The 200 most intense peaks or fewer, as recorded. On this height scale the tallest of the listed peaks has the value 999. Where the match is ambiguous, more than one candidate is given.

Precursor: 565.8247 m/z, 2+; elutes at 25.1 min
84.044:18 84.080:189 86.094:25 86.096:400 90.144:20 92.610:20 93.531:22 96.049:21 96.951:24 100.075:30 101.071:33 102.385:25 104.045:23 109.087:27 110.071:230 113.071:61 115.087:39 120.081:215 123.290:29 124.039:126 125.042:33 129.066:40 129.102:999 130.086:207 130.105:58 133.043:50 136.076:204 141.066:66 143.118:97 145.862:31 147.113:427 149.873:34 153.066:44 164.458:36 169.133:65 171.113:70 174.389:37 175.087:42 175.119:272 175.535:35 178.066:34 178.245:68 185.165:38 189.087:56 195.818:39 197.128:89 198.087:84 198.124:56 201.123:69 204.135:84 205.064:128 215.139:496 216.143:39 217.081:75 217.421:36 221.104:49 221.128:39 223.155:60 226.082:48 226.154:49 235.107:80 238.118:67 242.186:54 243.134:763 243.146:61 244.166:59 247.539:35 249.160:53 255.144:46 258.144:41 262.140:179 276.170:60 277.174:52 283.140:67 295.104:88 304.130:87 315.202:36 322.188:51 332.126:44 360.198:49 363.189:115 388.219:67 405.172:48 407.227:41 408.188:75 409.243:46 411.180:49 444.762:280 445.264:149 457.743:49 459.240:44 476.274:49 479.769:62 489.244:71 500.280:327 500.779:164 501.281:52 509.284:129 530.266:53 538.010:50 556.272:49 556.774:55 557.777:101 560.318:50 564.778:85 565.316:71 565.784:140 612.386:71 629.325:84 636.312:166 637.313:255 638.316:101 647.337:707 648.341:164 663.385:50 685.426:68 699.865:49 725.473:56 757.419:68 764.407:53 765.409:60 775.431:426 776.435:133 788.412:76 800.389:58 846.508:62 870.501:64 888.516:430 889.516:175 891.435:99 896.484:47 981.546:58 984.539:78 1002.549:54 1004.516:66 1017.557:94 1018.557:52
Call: IEIKGNLTDK
Estimated probability: 99%
Not ruled out: none
Mods: none; Intensity explained: 53%; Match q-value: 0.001; Precursor neutral mass: 1129.635 Da
Peak labels: 147.113 -> y1, 262.140 -> y2, 363.189 -> y3, 476.274 -> y4, 647.337 -> y6, 775.431 -> y7, 388.219 -> y7^2, 888.516 -> y8, 444.762 -> y8^2, 1017.557 -> y9, 509.284 -> y9^2, 243.134 -> b2, 984.539 -> b9, 129.102 -> y1-18, 130.086 -> y1-17, 629.325 -> y6-18, 757.419 -> y7-18, 870.501 -> y8-18, 500.280 -> y9-18^2, 215.139 -> a2, 242.186 -> int. IK, 84.044 -> imm E-18, 84.080 -> imm K-17, 86.096 -> imm L/I, 130.105 -> y1-18 13C, 216.143 -> a2 13C, 445.264 -> y8^2 13C, 500.779 -> y9-18^2 13C, 501.281 -> y9-18^2 13C2, 648.341 -> y6 13C, 776.435 -> y7 13C, 889.516 -> y8 13C, 1018.557 -> y9 13C
Probably co-isolated: TDFKFEGQR (2+, m/z 564.28): 175.119 -> y1, 217.081 -> b2, 360.198 -> y3, 489.244 -> y4, 636.312 -> y5, 764.407 -> y6

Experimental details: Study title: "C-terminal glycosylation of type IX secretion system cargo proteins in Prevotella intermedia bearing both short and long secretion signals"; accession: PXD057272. The sample originates from Prevotella intermedia ATCC 25611 = DSM 20706. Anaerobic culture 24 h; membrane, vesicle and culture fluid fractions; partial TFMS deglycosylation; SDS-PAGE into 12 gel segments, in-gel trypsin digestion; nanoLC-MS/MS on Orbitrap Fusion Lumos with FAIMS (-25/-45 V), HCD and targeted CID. Sample conditions: strain: ATCC 25611; medium: brain-heart infusion and tryptic soy broth with hemin, vitamin K and cysteine; time: 24 h growth. The digestion used trypsin. What were the spectra measured on? Orbitrap Fusion Lumos.